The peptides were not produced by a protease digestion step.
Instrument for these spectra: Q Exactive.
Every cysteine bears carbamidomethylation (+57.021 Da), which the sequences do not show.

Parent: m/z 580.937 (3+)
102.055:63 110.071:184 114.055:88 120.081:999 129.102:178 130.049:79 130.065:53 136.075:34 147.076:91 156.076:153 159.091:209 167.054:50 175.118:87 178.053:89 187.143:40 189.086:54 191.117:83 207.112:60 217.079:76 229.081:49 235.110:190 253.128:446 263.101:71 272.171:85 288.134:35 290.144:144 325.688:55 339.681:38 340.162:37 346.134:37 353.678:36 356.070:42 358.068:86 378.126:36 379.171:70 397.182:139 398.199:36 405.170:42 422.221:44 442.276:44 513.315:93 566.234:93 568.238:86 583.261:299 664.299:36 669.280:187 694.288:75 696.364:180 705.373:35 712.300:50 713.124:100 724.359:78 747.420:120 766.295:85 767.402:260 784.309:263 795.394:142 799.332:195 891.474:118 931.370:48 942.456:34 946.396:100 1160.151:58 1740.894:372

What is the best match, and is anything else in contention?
{"HKEDTLAFSEWGSPH": 0.98}

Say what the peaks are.
156.076	y1
253.128	y2
340.162	y3
397.182	y4
583.261	y5
712.300	y6
799.332	y7
946.396	y8
724.359	b6
795.394	b7
398.199	b7++
942.456	b8
379.171	y4-H2O
694.288	y6-H2O
353.678	b6-H2O++
664.299	b11-NH3++
696.364	a6
767.402	a7
189.086	int DT-CO
217.079	int DT
102.055	Imm-E
110.071	Imm-H
120.081	Imm-F
159.091	Imm-W

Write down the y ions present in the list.
y1, y2, y3, y4, y5, y6, y7 and y8.

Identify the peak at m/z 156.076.
The peak at m/z 156.076 is y1: the last residue (H), charge 1+.

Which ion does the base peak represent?
That's Imm-F at m/z 120.081, in other words the immonium ion of phenylalanine.

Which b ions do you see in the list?
b6, b7 and b8.